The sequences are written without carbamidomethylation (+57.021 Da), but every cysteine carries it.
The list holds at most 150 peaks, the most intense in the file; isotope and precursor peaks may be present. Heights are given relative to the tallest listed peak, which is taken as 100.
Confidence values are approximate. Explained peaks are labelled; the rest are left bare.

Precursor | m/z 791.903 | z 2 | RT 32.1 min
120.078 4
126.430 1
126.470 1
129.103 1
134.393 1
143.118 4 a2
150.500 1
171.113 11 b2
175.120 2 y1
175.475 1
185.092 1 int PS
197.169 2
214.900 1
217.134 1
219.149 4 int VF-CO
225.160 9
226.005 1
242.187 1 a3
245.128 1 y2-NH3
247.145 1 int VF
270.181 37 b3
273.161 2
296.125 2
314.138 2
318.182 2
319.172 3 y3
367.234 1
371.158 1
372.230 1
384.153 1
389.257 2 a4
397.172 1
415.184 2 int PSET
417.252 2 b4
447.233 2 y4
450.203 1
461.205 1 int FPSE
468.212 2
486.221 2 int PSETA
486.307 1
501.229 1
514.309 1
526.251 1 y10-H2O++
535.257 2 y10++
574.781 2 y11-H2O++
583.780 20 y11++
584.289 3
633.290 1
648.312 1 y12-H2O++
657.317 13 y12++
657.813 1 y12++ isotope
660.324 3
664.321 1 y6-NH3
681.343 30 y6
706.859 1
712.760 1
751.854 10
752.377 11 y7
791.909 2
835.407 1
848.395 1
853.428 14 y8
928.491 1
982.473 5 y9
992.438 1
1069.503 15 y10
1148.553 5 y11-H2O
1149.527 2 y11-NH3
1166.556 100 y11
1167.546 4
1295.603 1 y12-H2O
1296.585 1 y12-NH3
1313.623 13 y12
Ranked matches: {"GLVFPSETAPHQGSR": "99%"}
PTMs: none
Chemical formula: C69H107N21O22
Backbone bonds with an ion: 11 of 14
Protein match: Uncharacterized protein (SMACR_03336, A0A8S8ZG01)
Protein positions: 180-194
Organism: Sordaria macrospora

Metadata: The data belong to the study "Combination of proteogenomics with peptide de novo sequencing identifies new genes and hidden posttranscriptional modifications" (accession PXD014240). organism=Sordaria macrospora. Conditions of this sample: strain: R19027 (wild type); genotype: wild type; genome: PRJNA391581; material: mycelium; time: 7 days; medium: BMM liquid medium; method: trypsin digestion, pH 8. Proteins were cut into peptides with trypsin.